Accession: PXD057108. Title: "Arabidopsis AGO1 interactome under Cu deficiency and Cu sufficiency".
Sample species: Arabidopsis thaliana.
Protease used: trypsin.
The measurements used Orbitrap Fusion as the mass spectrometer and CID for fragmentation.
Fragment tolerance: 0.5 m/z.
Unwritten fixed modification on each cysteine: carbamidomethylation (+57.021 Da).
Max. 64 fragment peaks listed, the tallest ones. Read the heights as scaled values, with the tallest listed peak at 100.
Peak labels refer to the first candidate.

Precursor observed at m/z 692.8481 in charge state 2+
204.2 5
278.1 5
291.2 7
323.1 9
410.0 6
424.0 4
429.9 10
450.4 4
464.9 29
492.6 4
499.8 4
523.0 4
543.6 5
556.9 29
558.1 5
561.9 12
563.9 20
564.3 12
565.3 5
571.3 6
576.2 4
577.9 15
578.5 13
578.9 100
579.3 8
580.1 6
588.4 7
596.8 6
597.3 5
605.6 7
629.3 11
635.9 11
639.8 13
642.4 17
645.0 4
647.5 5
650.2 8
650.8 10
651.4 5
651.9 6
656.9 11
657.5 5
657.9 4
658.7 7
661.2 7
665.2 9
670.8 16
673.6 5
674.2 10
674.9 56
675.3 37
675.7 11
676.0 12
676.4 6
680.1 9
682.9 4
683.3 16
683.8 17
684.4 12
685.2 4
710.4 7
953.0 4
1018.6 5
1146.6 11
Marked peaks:
mz,ion
588.4,y5
675.3,y6 +S
1146.6,y10
642.4,y11^2+ +H
710.4,b6
571.3,y5-17
657.5,y6-18
578.5,b5-17
683.8,parent-18^2+
Peptide call: THEKVDSLGENR
How sure: 90%
PTMs: none | Monoisotopic mass: 1383.6743 Da | Precursor mass error: +5.3 ppm | Share of listed intensity explained: 16% | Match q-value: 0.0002 | Order not shown by the fragments: E3-D6, L8-R12